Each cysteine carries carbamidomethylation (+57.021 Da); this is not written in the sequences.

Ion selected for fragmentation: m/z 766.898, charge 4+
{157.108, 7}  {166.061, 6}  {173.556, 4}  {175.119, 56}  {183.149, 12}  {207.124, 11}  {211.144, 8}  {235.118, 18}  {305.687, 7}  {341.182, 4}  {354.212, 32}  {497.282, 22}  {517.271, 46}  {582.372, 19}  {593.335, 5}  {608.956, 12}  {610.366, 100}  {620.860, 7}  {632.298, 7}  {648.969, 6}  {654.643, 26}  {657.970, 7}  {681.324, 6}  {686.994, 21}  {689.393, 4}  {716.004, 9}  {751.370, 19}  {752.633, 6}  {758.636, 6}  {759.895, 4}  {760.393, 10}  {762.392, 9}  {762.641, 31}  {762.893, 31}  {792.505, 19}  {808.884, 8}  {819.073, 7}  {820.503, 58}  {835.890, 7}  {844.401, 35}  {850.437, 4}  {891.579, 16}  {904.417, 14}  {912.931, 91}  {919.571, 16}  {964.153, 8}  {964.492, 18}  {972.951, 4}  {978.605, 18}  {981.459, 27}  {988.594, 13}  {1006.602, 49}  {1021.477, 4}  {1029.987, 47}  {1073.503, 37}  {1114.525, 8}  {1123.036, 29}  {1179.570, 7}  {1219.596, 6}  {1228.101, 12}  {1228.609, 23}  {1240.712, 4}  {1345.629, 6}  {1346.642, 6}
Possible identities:
  RPTAAIPIVSPHHADRPANSSEKDNIDR	99%
Modified residues: none; Explained intensity: 96%; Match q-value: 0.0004; Neutral mass: 3063.563 Da; Order not shown by the fragments: R1-A5, P17-E22, N25-D27
Explained peaks: b6 610.366, y16++ 912.931, b8 820.503, y1 175.119, b10 1006.602, y18++ 1029.987, y4 517.271, y19++ 1073.503, y15++ 844.401, b7++ 354.212, precursor-NH3++++ 762.641, precursor-NH3++++ isotope 762.893, y20++ 1123.036, y17++ 981.459, y17+++ 654.643, y22++ isotope 1228.609, b5 497.282, y18+++ 686.994, a6 582.372, a8 792.505, y13++ 751.370, int PH 235.118, a10 978.605, b27+++ isotope 964.492, a9 891.579, b9 919.571, y16-NH3++ 904.417, b10-H2O 988.594, int IP-CO 183.149, y22++ 1228.101, y16+++ 608.956, int PH-CO 207.124, y6 760.393, precursor-H2O++++ 762.392, y19+++ 716.004, y20-NH3++ 1114.525, int IP 211.144, y14++ 808.884, b27+++ 964.153, y22+++ 819.073, b12++ 620.860, y5 632.298, y1-H2O 157.108, b6++ 305.687, y15-NH3++ 835.890, y21++ 1179.570, y22-NH3++ 1219.596, y12 isotope 1346.642, y12 1345.629, b6-NH3 593.335, int PTAA 341.182, b13++ 689.393, b12 1240.712, y17-NH3++ 972.951, y18-NH3++ 1021.477

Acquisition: Protease: trypsin. Spectra from Orbitrap Fusion.